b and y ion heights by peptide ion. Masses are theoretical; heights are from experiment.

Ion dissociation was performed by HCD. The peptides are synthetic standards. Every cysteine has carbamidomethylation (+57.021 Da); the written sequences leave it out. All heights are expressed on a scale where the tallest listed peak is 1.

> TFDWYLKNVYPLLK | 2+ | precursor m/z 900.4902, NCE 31
pic 147.113 / 0.25 y1
pic 249.123 / 0.17 b2
pic 260.197 / 0.43 y2
pic 364.150 / 0.54 b3
pic 373.281 / 0.06 y3
pic 470.334 / 1.00 y4
pic 487.805 / 0.02 y8(2+)
pic 534.761 / 0.03 b8(2+)
pic 544.347 / 0.04 y9(2+)
pic 550.230 / 0.19 b4
pic 584.295 / 0.06 b9(2+)
pic 625.879 / 0.07 y10(2+)
pic 633.397 / 0.25 y5
pic 665.827 / 0.04 b10(2+)
pic 713.293 / 0.18 b5
pic 714.353 / 0.07 b11(2+)
pic 718.919 / 0.30 y11(2+)
pic 732.465 / 0.07 y6
pic 770.895 / 0.01 b12(2+)
pic 776.432 / 0.21 y12(2+)
pic 826.377 / 0.13 b6
pic 846.508 / 0.36 y7
pic 849.966 / 0.06 y13(2+)
pic 954.472 / 0.03 b7
pic 974.603 / 0.43 y8
pic 1068.515 / 0.12 b8
pic 1087.687 / 0.46 y9
pic 1167.583 / 0.24 b9
pic 1250.751 / 0.27 y10
pic 1330.647 / 0.27 b10
pic 1436.830 / 0.06 y11
pic 1540.783 / 0.07 b12
pic 1551.857 / 0.10 y12
pic 1653.868 / 0.03 b13

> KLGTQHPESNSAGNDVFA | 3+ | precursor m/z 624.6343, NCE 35
pic 237.123 / 0.99 y2
pic 242.186 / 0.06 b2
pic 528.314 / 0.06 b5
pic 546.775 / 0.09 b10(2+)
pic 590.291 / 0.30 b11(2+)
pic 625.810 / 0.26 b12(2+)
pic 654.321 / 0.27 b13(2+)
pic 665.373 / 0.38 b6
pic 711.342 / 0.19 b14(2+)
pic 768.856 / 1.00 b15(2+)
pic 818.390 / 0.10 b16(2+)
pic 891.468 / 0.04 b8
pic 1092.543 / 0.03 b10
pic 1179.575 / 0.02 b11

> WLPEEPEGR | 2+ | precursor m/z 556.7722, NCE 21
pic 232.140 / 0.01 y2
pic 300.171 / 0.28 b2
pic 397.223 / 0.01 b3
pic 407.190 / 1.00 y7(2+)
pic 458.236 / 0.03 y4
pic 463.733 / 0.02 y8(2+)
pic 526.266 / 0.01 b4
pic 587.278 / 0.02 y5
pic 655.309 / 0.01 b5
pic 716.321 / 0.01 y6
pic 813.374 / 0.70 y7
pic 881.404 / 0.01 b7
pic 926.458 / 0.01 y8